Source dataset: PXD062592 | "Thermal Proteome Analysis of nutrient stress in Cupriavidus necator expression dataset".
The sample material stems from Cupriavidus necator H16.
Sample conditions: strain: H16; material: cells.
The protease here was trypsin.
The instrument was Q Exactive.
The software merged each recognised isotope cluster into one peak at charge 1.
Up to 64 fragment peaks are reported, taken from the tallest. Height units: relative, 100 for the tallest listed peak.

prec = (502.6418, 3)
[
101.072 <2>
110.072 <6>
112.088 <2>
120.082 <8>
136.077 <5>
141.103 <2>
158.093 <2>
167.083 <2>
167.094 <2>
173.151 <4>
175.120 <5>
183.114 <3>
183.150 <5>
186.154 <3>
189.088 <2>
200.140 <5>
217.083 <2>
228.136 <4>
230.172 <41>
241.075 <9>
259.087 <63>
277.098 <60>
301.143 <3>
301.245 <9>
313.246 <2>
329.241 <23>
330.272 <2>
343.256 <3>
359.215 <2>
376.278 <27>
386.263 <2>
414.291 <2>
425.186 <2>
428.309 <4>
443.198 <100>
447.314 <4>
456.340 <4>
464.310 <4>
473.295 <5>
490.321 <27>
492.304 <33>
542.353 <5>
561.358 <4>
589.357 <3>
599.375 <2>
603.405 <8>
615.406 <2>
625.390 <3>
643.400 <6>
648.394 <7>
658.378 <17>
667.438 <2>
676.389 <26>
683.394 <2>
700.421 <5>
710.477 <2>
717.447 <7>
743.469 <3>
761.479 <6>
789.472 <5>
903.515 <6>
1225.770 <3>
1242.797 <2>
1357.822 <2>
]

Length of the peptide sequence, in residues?
The peptide has 9 residues.

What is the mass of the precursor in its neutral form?
It comes to 1504.904 Da, via (m/z − 1.00728) × 3.

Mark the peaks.
230.172 → tag ion
492.304 → b_2
490.321 → y_2
376.278 → y_1
676.389 → b_4
329.241 → b_1
658.378 → b_4-H2O
301.245 → a_1
603.405 → y_3
648.394 → a_4
717.447 → y_4
903.515 → b_6
761.479 → a_5
700.421 → y_4-NH3
789.472 → b_5
473.295 → y_2-NH3
136.077 → imm(Y)
464.310 → a_2
561.358 → a_3
589.357 → b_3

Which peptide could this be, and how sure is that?
[+229.1629]-VYPSINLNK[+229.1629] (99%)

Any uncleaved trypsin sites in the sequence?
No missed cleavages.